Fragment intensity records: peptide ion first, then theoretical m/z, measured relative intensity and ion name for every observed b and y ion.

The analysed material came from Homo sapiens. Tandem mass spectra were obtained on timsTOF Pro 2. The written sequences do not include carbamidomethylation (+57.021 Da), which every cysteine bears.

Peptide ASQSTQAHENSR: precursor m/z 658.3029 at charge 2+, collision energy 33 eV
287.135 30 b3
374.167 63 b4
376.194 13 y3
475.215 38 b5
505.237 72 y4
603.273 70 b6
642.295 100 y5
674.310 72 b7
713.333 54 y6
811.369 37 b8
841.391 45 y7
940.412 12 b9
942.439 32 y8
1029.471 30 y9
1157.529 46 y10

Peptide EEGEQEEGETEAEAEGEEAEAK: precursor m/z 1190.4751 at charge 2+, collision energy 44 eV
418.230 95 y4
547.272 20 y5
573.215 70 b5
676.315 68 y6
702.258 72 b6
733.336 35 y7
831.300 22 b7
862.379 100 y8
888.322 35 b8
933.416 72 y9
1017.364 17 b9
1133.496 38 y11
1247.455 18 b11
1518.571 37 b14

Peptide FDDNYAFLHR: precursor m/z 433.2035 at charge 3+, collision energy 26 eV
312.178 69 y2
378.130 59 b3
425.262 37 y3
492.173 31 b4
518.254 93 y8++
572.330 77 y4
643.367 100 y5
655.236 14 b5
806.431 46 y6
920.474 45 y7

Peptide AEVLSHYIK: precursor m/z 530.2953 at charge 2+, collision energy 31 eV
201.087 37 b2
300.155 65 b3
413.239 38 b4
423.260 44 y3
560.319 31 y4
637.330 23 b6
647.351 95 y5
760.435 100 y6
800.394 45 b7
859.504 80 y7
913.478 32 b8
988.546 47 y8

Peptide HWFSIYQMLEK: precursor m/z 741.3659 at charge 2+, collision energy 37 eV
276.155 43 y2
324.146 100 b2
389.239 20 y3
471.214 24 b3
520.280 30 y4
558.246 31 b4
648.339 17 y5
671.330 21 b5
811.402 51 y6
834.393 14 b6
924.486 7 y7
962.452 7 b7
1011.518 7 y8
1093.492 18 b8
1158.586 18 y9